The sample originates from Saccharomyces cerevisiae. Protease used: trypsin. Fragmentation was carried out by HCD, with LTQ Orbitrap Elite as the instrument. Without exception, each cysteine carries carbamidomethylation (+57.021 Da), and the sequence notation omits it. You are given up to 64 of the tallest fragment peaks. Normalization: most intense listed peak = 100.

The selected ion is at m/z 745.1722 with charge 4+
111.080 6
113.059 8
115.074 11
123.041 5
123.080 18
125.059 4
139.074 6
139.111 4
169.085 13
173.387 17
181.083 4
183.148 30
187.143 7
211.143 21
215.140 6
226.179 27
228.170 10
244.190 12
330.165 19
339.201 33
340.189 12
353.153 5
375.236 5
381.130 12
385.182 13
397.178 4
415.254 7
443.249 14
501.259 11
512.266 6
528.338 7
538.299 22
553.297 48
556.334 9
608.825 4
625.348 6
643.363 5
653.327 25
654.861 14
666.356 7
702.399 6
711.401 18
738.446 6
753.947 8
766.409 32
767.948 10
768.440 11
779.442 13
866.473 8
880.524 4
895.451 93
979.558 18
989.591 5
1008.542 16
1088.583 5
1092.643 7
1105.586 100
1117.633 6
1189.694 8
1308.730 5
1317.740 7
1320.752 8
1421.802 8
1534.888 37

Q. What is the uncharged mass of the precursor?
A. Multiplying (m/z − 1.00728) by 4 gives a neutral mass of 2976.660 Da.

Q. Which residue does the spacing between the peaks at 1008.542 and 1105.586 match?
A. Gap of 97.044 observed, consistent with residue mass 97.053 for proline (P).

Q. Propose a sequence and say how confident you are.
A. LTDLLSLINSTHLLPLQPIEIDYTVR - 99%

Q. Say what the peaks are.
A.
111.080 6 ?
113.059 8 ?
115.074 11 ?
123.041 5 ?
123.080 18 ?
125.059 4 ?
139.074 6 ?
139.111 4 ?
169.085 13 ?
173.387 17 ?
181.083 4 ?
183.148 30 internal LP-CO
187.143 7 a_2
211.143 21 internal LP
215.140 6 b_2
226.179 27 ?
228.170 10 ?
244.190 12 ?
330.165 19 b_3
339.201 33 internal PLQ
340.189 12 internal PIE
353.153 5 ?
375.236 5 y_3
381.130 12 ?
385.182 13 ?
397.178 4 ?
415.254 7 a_4
443.249 14 b_4
501.259 11 ?
512.266 6 ?
528.338 7 a_5
538.299 22 y_4
553.297 48 y_9++
556.334 9 b_5
608.825 4 ?
625.348 6 b_6-H2O
643.363 5 b_6
653.327 25 y_5
654.861 14 b_12++
666.356 7 ?
702.399 6 b_13-H2O++
711.401 18 b_13++
738.446 6 b_7-H2O
753.947 8 ?
766.409 32 y_6
767.948 10 b_14++
768.440 11 ?
779.442 13 ?
866.473 8 ?
880.524 4 ?
895.451 93 y_7
979.558 18 ?
989.591 5 ?
1008.542 16 y_8
1088.583 5 ?
1092.643 7 ?
1105.586 100 y_9
1117.633 6 ?
1189.694 8 ?
1308.730 5 b_12
1317.740 7 ?
1320.752 8 ?
1421.802 8 b_13
1534.888 37 b_14

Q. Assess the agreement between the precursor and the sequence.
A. Error in ppm: +2.1 (calculated m/z 745.1707).

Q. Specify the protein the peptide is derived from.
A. Transcription regulatory protein SNF12 (SNF12, P53628), residues 403 to 428.

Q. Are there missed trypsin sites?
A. None.

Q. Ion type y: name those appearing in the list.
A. y3, y4, y5, y6, y7, y8 and y9.